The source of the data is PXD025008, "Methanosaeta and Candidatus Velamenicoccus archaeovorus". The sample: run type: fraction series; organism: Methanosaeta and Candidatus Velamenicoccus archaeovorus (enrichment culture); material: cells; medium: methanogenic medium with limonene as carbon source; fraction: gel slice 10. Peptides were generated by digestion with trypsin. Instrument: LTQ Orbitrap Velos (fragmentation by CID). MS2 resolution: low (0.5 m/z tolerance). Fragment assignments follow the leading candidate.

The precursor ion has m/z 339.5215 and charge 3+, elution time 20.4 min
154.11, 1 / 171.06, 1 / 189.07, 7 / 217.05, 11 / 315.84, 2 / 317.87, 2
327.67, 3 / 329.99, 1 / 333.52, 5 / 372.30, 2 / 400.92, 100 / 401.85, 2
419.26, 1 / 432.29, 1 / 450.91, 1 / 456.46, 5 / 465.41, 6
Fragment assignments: 189.07 is a(2), 217.05 is b(2), 372.30 is y(6)(2+), 400.92 is y(7)(2+), 465.41 is y(8)(2+)
Possible peptides:
1. SEGIRDAIR [98%]
Formula: C41H73N15O15
Calculated mass: 1015.5411 Da
Mass error: +1.6 ppm
Intensity explained: 84%
Order not fixed by the main ion series: I4-R9